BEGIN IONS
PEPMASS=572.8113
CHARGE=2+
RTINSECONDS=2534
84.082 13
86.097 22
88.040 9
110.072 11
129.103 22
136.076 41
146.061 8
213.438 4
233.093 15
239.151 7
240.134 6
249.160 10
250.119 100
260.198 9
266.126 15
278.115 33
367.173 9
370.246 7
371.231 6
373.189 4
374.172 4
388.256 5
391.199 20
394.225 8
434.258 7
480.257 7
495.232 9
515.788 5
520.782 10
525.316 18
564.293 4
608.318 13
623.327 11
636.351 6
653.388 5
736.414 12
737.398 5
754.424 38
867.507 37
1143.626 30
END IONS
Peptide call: NYLTQHQKI
ID confidence: 0.99
Formula: C51H81N15O15 | Precursor mass error: +3.8 ppm | Matched intensity: 74% | Cleavages seen: 6 of 8 | Protein: Zinc finger protein 331 (ZNF331, Q9NQX6) | Position in protein: 312-320 | Species: Homo sapiens | Precursor neutral mass: 1143.608 Da
Assignments: 250.119 -> a2; 136.076 -> immonium Y; 754.424 -> y6; 867.507 -> y7; 278.115 -> b2; 86.097 -> immonium L/I; 391.199 -> b3; 525.316 -> y4; 266.126 -> QH internal; 84.082 -> immonium K-NH3; 736.414 -> y6-H2O; 110.072 -> immonium H; 367.173 -> TQH internal; 495.232 -> TQHQ internal; 260.198 -> y2; 434.258 -> y7++; 370.246 -> y3-H2O; 480.257 -> LTQH internal; 636.351 -> y5-NH3; 371.231 -> y3-NH3; 388.256 -> y3; 515.788 -> y8++; 737.398 -> y6-NH3; 373.189 -> b3-H2O; 564.293 -> parent-NH3++; 374.172 -> b3-NH3

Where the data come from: Organism(s): Homo sapiens. Experimental condition: extract: MHC class I immunoprecipitated peptides. The peptides went into the measurement without being digested by a protease. The data come from orbitrap.